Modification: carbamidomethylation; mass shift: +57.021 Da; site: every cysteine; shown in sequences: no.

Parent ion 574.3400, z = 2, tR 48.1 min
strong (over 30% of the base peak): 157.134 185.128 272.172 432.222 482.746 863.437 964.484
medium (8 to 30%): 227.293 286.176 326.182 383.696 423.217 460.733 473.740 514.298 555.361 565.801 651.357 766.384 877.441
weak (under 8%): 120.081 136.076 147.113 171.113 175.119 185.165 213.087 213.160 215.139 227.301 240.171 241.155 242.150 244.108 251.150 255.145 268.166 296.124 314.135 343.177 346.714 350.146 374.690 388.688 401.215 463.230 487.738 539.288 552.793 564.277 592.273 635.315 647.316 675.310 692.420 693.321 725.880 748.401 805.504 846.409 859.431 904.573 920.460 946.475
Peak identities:
555.361	y5
244.108	b2
692.420	y6
343.177	b3
805.504	y7
175.119	y1
346.714	y6 2+
904.573	y8
Possible peptides:
1. GWVIHPLGLR (very likely)
Formula: C55H86N16O11 | Calculated monoisotopic mass: 1146.6662 Da | Precursor error: -0.7 ppm | Protein: Band 3 anion transport protein (SLC4A1, P02730) | Observed mass: 1146.665 Da | Order taken from the database: G1-W2, P6-L9

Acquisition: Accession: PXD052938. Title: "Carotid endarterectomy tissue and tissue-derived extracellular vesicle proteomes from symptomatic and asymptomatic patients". The sample was prepared from Homo sapiens. Peptides were generated by digestion with trypsin. Mass spectrometer: Orbitrap Exploris 480. Fragmentation method: HCD.